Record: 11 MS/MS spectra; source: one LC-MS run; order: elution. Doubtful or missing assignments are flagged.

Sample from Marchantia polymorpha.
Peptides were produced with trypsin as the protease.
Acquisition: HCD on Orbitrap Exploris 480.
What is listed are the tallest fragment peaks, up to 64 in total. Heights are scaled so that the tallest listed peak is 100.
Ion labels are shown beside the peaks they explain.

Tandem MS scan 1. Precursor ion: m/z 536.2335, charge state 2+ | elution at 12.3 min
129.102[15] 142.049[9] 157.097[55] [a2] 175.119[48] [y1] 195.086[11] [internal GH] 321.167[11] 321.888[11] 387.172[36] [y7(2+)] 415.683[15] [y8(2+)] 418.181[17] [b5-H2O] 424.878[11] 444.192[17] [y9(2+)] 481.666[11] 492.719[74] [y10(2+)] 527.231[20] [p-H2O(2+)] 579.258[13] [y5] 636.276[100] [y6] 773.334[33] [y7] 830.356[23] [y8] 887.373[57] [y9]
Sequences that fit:
1) SPGGHGSAMDR (0.98)
Molecular formula: C41H66N16O16S
Bond coverage: 7 of 10

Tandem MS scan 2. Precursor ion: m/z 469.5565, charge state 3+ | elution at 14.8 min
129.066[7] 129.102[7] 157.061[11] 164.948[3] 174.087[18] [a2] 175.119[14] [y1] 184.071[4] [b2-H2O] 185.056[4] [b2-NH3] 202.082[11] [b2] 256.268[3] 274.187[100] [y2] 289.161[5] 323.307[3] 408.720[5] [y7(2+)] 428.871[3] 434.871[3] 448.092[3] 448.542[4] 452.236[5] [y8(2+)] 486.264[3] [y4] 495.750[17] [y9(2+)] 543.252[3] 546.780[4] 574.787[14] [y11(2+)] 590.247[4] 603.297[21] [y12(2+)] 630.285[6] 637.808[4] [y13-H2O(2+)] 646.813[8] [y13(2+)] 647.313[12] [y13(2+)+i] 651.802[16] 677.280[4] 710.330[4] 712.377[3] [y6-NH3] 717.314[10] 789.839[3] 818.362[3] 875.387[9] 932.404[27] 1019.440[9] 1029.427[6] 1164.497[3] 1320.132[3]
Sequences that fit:
1) NSGGTSSSSRPDVR (0.99)
Molecular formula: C53H91N21O24
Bond coverage: 9 of 13

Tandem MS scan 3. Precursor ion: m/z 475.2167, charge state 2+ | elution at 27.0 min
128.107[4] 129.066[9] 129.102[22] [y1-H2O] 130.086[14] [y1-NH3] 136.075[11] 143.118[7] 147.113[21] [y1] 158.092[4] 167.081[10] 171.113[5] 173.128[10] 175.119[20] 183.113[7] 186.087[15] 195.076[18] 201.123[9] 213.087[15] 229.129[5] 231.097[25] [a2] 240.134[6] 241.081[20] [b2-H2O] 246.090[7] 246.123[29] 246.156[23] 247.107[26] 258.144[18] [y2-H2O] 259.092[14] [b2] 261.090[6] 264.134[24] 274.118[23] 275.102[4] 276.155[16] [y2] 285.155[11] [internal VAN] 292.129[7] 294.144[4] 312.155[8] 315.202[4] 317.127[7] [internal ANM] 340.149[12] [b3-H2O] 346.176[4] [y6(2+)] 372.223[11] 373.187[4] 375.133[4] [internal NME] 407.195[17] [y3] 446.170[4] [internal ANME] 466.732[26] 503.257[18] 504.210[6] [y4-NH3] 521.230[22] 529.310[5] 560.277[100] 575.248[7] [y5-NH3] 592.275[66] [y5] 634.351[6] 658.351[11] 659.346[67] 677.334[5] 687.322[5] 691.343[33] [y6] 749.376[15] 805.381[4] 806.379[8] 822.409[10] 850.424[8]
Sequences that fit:
1) EEVANMEK (0.98)
Molecular formula: C38H64N10O16S
Bond coverage: 5 of 7
Looks chimeric with: RLTTGEM(ox)M(ox)VGPAK, charge 3, m/z 474.91; its peaks: y3 315.202, y4 372.223, b5 529.310, b6 658.351, b7 805.381

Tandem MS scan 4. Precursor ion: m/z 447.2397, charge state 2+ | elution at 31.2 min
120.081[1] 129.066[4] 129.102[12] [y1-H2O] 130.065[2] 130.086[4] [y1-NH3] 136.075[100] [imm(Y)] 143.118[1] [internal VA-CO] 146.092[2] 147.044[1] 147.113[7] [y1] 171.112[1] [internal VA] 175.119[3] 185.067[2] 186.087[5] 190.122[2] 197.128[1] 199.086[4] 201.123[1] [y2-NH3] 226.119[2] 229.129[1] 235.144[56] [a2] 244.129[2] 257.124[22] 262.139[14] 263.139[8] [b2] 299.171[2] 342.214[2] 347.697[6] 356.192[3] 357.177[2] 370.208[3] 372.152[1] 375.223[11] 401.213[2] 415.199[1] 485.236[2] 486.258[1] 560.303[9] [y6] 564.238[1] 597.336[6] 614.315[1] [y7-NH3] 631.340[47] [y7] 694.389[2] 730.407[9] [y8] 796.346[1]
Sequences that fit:
1) YVAAAEAAK (0.70)

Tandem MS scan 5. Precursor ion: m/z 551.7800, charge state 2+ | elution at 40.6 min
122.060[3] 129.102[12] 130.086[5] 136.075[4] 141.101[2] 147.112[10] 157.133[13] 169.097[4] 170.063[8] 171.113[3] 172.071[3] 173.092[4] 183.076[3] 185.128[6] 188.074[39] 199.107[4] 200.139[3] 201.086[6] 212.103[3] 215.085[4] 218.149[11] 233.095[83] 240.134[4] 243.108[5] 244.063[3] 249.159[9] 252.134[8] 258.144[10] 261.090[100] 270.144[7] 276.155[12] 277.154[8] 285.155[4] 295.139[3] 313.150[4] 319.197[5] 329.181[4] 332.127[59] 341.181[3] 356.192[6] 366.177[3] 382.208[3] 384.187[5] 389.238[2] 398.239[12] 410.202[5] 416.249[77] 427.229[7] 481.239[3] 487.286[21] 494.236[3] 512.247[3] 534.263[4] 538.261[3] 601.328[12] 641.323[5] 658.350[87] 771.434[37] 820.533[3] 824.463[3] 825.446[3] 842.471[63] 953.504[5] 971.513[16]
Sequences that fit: none found

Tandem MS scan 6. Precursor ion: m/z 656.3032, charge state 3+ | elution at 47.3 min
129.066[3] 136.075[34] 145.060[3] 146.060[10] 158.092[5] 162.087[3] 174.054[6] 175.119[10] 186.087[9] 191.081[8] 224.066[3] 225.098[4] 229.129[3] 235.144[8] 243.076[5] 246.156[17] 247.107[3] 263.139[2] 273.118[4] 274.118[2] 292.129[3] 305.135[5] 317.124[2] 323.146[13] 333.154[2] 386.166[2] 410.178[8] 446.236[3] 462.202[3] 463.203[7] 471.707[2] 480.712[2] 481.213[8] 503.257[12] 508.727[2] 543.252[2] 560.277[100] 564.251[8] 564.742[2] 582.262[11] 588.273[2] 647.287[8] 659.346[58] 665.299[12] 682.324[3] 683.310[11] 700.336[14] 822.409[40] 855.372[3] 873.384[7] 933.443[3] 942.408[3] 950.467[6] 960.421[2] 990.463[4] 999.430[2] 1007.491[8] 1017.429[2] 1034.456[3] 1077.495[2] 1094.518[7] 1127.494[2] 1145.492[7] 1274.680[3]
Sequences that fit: not identified

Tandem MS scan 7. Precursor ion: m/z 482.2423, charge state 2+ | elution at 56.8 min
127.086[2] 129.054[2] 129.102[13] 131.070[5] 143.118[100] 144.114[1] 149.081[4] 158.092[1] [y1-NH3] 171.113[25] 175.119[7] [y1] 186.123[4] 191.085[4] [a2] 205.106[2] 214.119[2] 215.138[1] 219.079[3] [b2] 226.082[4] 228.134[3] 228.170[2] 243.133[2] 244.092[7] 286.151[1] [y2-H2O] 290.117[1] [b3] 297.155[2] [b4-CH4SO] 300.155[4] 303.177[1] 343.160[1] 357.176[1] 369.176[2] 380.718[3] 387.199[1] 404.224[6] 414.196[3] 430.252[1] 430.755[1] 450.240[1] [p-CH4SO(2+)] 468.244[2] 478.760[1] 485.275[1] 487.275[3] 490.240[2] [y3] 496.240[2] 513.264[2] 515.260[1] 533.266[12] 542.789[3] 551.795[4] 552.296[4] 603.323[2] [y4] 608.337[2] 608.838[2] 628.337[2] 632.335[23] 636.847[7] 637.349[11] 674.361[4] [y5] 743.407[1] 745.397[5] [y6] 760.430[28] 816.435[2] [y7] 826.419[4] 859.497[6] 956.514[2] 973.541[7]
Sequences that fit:
1) M(ox)AAALWER (0.80)
Looks chimeric with: GLGLENVKVETQR, charge 3, m/z 481.60; its peaks: b2 171.113, b3 228.134, y2 303.177, y3 404.224, y4 533.266, y5 632.335, y6 760.430, y7 859.497, y8 973.541

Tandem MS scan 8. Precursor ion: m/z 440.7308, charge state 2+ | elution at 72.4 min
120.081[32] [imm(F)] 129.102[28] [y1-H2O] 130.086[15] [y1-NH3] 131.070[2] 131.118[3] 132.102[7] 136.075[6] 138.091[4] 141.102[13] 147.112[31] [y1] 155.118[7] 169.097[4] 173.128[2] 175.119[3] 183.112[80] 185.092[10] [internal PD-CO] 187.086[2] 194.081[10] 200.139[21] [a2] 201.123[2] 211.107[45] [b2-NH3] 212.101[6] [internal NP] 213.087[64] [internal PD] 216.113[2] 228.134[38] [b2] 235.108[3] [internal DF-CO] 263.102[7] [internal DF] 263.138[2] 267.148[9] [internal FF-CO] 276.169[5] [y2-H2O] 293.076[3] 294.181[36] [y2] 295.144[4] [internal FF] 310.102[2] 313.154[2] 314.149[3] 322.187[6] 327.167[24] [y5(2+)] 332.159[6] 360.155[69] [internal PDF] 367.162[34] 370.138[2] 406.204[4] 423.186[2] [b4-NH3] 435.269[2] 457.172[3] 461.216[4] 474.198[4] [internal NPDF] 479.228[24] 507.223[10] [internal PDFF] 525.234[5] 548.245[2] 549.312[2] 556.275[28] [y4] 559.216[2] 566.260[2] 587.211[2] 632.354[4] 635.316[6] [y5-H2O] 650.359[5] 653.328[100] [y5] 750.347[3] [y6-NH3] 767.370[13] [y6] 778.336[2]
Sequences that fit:
1) LNPDFFK (0.85)
Molecular formula: C43H61N9O11
Bond coverage: 5 of 6

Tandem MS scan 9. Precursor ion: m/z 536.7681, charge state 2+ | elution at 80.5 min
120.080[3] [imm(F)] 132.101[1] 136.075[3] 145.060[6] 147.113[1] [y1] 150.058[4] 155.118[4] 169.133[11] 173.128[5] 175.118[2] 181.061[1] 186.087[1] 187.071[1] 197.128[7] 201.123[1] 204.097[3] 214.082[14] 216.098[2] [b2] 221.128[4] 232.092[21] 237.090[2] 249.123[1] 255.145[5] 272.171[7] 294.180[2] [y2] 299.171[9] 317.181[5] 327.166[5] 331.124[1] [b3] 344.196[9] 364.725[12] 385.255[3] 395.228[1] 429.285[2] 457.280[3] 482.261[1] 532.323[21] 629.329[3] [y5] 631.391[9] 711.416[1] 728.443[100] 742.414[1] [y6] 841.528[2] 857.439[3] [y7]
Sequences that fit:
1) QSDITSFFK (0.80)
Looks chimeric with: SGSIPVFIPR, charge 2, m/z 536.81; its peaks: b2 145.060, y1 175.118, b3 232.092, y2 272.171, y3 385.255, y4 532.323, y5 631.391, y6 728.443, y7 841.528

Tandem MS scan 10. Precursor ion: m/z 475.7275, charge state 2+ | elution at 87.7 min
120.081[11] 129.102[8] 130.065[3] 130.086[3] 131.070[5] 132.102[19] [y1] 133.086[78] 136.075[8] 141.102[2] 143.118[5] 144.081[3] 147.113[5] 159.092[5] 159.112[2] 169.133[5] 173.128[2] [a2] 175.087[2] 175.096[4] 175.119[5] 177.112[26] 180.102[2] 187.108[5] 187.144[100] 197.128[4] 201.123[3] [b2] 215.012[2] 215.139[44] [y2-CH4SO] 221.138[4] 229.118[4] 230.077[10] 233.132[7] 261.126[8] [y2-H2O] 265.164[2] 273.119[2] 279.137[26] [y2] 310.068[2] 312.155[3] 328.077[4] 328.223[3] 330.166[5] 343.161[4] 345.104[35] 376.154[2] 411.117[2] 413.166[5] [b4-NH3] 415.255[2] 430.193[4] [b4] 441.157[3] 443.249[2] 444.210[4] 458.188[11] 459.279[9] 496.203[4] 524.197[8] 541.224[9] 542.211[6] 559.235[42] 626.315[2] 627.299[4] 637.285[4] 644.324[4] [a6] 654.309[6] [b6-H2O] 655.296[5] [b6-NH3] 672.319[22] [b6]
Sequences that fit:
1) SLDNLEM(ox)L (0.35)
2) SLDNELM(ox)L (0.30)

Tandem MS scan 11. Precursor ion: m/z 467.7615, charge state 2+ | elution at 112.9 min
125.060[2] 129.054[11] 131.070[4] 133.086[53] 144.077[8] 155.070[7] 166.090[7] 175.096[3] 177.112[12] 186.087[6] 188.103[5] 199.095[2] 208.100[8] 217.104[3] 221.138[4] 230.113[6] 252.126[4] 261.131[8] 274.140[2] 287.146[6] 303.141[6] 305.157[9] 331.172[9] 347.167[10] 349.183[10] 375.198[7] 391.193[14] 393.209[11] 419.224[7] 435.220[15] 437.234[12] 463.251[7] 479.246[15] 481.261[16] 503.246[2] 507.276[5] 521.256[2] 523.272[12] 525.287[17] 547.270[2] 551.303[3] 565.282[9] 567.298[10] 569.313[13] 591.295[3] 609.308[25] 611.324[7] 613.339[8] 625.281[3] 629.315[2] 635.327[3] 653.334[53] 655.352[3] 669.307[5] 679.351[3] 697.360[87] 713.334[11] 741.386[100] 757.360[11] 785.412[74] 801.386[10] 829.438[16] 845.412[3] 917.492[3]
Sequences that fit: none found